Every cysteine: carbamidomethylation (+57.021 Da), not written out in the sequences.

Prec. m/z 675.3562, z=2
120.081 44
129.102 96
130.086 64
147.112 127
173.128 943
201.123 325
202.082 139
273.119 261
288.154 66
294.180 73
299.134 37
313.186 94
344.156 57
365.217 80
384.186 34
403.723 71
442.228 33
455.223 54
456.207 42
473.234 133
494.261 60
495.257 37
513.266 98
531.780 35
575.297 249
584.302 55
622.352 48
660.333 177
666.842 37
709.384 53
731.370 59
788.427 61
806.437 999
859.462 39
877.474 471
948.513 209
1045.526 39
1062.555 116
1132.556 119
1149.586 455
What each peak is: 120.081 is immonium F; 129.102 is y1-H2O; 130.086 is y1-NH3; 147.112 is y1; 173.128 is a2; 201.123 is b2; 202.082 is int(SN); 273.119 is int(SNA); 288.154 is b3; 294.180 is y2; 313.186 is int(PSK); 344.156 is int(SNAA); 365.217 is y3; 384.186 is b4-H2O; 403.723 is y7 2+; 442.228 is int(PSKE); 455.223 is b5-H2O; 456.207 is b5-NH3; 473.234 is b5; 494.261 is y4; 513.266 is int(PSKEA); 531.780 is y10 2+; 575.297 is y11 2+; 622.352 is y5; 660.333 is int(PSKEAF); 666.842 is precursor-NH3 2+; 709.384 is y6; 788.427 is y7-H2O; 806.437 is y7; 859.462 is y8-H2O; 877.474 is y8; 948.513 is y9; 1045.526 is y10-NH3; 1062.555 is y10; 1132.556 is y11-NH3; 1149.586 is y11
Hits:
* SISNAAPSKEAFK (very high)
Modifications: none
Molecular formula: C59H96N16O20
Calculated monoisotopic mass: 1348.6987 Da
Cleavages seen: 11 of 12
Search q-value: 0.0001
From protein: Caveolae-associated protein 4 (CAVIN4, Q5BKX8)
Location: 258-270
Organism: Homo sapiens
Observed mass: 1348.698 Da
Stretches of unproven order: S1-I2

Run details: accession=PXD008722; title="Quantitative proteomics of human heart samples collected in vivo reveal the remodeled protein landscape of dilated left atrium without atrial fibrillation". Taxonomy: Homo sapiens. Conditions of this sample: material: right atrium biopsy; clinical group: mitral valve regurgitation; fraction: 3. The enzyme used for digestion was trypsin. The fragmentation method was HCD, and the measurements were made on Q Exactive.